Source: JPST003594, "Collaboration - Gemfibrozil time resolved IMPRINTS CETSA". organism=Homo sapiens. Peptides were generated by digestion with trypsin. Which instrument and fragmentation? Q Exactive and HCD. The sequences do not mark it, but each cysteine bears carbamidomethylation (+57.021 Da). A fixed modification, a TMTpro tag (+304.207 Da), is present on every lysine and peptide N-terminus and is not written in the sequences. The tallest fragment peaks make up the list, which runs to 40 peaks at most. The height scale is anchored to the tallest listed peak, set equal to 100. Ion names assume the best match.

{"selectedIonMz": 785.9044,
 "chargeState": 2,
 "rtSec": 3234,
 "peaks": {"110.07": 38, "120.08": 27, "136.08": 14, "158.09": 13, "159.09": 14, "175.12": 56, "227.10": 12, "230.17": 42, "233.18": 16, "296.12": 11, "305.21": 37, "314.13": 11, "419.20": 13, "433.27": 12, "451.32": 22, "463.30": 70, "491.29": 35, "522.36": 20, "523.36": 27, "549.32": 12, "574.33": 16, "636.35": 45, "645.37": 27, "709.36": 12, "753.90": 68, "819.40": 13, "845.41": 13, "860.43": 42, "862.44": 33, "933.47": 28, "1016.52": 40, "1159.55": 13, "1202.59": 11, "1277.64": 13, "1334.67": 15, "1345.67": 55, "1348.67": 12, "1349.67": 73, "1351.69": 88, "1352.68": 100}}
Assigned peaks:
463.30,a1
175.12,y1
636.35,y5
305.21,intact tag
491.29,b1
862.44,y7
120.08,Imm-F
159.09,Imm-W
158.09,y1-NH3
845.41,y7-NH3
419.20,y3-NH3
709.36,b3
549.32,y4
314.13,SPE internal
296.12,SPE-H2O internal
ID: WMSPESINFR
Certainty: 60%
Alternatives: WM(+15.99)APESINFR (confidence 25%)
Different peptides fit this precursor.
Observed mass: 1569.794 Da